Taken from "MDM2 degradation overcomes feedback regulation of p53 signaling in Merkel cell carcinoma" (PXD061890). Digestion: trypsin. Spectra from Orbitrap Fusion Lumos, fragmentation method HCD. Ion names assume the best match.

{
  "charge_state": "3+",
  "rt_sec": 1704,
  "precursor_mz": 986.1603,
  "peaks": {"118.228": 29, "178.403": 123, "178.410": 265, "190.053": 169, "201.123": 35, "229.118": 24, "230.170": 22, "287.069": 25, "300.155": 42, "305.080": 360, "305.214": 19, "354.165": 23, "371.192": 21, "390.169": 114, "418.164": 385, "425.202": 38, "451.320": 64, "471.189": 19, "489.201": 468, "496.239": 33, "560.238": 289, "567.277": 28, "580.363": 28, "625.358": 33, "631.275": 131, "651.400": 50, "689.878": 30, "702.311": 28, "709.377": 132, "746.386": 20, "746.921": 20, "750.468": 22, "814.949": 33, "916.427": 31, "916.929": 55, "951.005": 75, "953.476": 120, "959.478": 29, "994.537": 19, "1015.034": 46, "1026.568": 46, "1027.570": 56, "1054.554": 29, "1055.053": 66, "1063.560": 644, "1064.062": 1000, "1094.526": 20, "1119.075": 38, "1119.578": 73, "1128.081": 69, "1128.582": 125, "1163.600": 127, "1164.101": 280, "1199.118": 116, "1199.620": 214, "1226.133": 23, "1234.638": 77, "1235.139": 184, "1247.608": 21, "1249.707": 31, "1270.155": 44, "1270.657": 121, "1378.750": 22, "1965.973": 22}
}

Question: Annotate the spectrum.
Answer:
  451.320 y1 +K[TMTpro]
  580.363 y2 +E
  651.400 y3 +A
  750.468 y4 +V
  994.537 y6 +DE
  1249.707 y8 +VR
  625.358 y8^2
  1378.750 y9 +E
  689.878 y9^2
  814.949 y11^2 +HL
  951.005 y14^2 +GSQ
  1015.034 y16^2 +GA
  1063.560 y17^2 +P
  1128.081 y18^2 +E
  1163.600 y19^2 +A
  1199.118 y20^2 +A
  1234.638 y21^2 +A
  1270.155 y22^2 +A
  190.053 b1 +[Acetyl]-M[Oxidation]
  305.080 b2 +D
  418.164 b3 +L
  489.201 b4 +A
  560.238 b5 +A
  631.275 b6 +A
  702.311 b7 +A
  1054.554 y17-H2O^2
  1055.053 y17-NH3^2
  1119.075 y18-H2O^2
  1119.578 y18-NH3^2
  1226.133 y21-NH3^2
  287.069 b2-H2O
  354.165 b3-CH4SO
  425.202 b4-CH4SO
  471.189 b4-H2O
  496.239 b5-CH4SO
  567.277 b6-CH4SO
  390.169 a3
  201.123 int. DL-CO
  229.118 int. DL
  300.155 int. DLA
  371.192 int. DLAA
  305.214 intact tag
  1064.062 y17^2+i
  1128.582 y18^2+i
  1164.101 y19^2+i
  1199.620 y20^2+i
  1235.139 y21^2+i
  1270.657 y22^2+i

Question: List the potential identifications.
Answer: [Acetyl]-M[Oxidation]DLAAAAEPGAGSQHLEVRDEVAEK[TMTpro]
Assignment confidence: almost certain, 99%